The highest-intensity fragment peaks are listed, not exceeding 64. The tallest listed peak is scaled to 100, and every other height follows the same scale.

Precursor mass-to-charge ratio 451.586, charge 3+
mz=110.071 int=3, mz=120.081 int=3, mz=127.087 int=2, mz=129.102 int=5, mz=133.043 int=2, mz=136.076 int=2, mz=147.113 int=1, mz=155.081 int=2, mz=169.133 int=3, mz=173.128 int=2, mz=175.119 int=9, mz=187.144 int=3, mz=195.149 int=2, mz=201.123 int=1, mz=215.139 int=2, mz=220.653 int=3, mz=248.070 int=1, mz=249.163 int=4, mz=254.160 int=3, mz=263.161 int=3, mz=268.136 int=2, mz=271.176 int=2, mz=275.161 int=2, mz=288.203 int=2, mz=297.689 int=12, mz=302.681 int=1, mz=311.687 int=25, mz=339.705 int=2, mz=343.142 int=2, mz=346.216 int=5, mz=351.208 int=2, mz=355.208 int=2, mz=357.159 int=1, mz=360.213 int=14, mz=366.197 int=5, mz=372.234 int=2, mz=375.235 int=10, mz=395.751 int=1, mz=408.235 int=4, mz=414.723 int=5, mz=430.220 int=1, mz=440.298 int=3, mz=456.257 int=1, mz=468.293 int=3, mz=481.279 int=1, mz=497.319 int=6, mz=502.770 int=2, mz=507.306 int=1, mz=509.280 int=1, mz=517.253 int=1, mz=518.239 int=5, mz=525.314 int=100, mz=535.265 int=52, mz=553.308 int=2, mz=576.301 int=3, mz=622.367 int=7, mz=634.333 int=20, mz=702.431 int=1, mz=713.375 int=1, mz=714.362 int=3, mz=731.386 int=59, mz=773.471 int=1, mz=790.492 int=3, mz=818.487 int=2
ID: PRTLGPPVC(+57.02)SIR (prob. 0.99)
Elemental formula: C58H101N19O16S | Theoretical neutral mass: 1351.7394 Da | Bond coverage: 10 of 11 | Stretches of unproven order: P1-R2
Identified fragments:
  175.119 y1+
  288.203 y2+
  375.235 y3+
  535.265 y4+
  268.136 y4++
  634.333 y5+
  731.386 y6+
  366.197 y6++
  414.723 y7++
  254.160 b2+
  355.208 b3+
  468.293 b4+
  525.314 b5+
  263.161 b5++
  622.367 b6+
  311.687 b6++
  360.213 b7++
  818.487 b8+
  271.176 y2-NH3+
  517.253 y4-H2O+
  518.239 y4-NH3+
  713.375 y6-H2O+
  714.362 y6-NH3+
  507.306 b5-H2O+
  302.681 b6-H2O++
  351.208 b7-H2O++
  440.298 a4+
  497.319 a5+
  790.492 a8+
  127.087 int. GP-CO
  155.081 int. GP
  173.128 int. SI-CO
  187.144 int. TL-CO
  201.123 int. SI
  215.139 int. TL
  248.070 int. C(+57.02)S
  357.159 int. PVC(+57.02)
  133.043 imm(C(cam))

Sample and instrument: Acquired with HCD fragmentation. No biological sample was used; the peptides were synthesised.